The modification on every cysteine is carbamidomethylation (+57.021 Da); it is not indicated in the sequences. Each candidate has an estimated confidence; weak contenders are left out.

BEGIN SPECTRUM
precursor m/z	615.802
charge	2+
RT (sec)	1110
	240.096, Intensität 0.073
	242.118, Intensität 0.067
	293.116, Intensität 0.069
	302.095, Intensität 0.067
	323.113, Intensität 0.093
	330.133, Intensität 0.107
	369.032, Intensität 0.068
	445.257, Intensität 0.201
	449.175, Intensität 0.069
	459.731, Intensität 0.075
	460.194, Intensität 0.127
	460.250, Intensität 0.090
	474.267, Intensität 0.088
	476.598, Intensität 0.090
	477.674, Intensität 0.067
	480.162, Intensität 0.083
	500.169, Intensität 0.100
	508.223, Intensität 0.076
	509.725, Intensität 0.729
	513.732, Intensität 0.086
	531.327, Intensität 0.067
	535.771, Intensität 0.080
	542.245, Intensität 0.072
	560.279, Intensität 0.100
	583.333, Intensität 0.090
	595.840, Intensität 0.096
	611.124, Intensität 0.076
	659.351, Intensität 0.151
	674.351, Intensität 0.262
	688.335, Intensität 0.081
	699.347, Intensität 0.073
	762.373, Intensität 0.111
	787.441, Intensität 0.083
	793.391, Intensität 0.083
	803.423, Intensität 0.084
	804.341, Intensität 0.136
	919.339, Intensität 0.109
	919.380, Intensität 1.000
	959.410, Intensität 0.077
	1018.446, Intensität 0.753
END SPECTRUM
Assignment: VLVN[+0.9840]DEDGNVR
Confidence: 99%
Modified residues: deamidation on N4; Explained intensity: 52%; Precursor neutral mass: 1229.589 Da; Residues whose order the peaks leave open: V1-L2, D5-E6, G8-R11
Explained peaks:
ion	m/z
int. VN[+0.9840]D	330.133
y4	445.257
y8^2	460.194
y9^2	509.725
y5	560.279
y7	804.341
y8	919.380
y9	1018.446

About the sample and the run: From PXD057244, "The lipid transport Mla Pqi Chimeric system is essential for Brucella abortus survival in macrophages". Organism of origin: Brucella abortus. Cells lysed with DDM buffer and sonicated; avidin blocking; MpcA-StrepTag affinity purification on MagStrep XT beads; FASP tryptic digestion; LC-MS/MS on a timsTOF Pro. Sample conditions: material: cell lysate; extract: Strep-tag affinity pull-down of MpcA (MagStrep XT beads). Proteolysis: trypsin. Acquisition was done on timsTOF Pro.